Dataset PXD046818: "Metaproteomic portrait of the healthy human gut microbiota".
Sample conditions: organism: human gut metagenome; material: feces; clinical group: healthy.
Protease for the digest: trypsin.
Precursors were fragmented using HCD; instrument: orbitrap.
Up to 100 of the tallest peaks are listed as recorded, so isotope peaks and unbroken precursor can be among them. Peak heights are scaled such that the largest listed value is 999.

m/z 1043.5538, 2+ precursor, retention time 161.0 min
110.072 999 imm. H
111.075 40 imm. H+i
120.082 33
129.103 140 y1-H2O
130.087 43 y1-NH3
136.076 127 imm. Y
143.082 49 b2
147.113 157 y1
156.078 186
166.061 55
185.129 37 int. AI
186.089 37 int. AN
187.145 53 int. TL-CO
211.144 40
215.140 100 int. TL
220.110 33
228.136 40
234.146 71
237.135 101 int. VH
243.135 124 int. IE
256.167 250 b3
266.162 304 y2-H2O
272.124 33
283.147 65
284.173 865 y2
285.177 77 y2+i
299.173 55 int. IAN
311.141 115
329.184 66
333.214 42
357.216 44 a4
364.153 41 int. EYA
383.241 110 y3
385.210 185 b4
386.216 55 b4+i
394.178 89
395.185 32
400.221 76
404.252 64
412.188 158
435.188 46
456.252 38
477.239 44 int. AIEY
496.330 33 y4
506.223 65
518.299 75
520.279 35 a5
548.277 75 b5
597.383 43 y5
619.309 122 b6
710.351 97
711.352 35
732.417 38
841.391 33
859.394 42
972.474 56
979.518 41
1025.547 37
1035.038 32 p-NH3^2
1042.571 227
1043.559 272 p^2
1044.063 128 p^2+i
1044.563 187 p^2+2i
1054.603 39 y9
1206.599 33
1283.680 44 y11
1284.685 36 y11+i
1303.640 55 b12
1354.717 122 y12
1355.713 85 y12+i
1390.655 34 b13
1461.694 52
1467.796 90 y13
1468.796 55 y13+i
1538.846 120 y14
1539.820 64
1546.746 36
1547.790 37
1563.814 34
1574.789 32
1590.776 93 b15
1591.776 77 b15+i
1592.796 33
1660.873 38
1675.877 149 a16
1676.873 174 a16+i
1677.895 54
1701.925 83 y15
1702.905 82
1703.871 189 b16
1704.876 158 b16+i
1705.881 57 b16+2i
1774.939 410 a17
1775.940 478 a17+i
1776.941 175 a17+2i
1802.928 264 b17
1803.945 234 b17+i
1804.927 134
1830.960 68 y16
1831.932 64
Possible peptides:
* AAIEYAIANDRDSVTLVHK [0.99]
Modified residues: none; Theoretical neutral mass: 2085.0855 Da; Mass error: +3.6 ppm; Share of listed intensity explained: 75%; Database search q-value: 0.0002; Observed mass: 2085.093 Da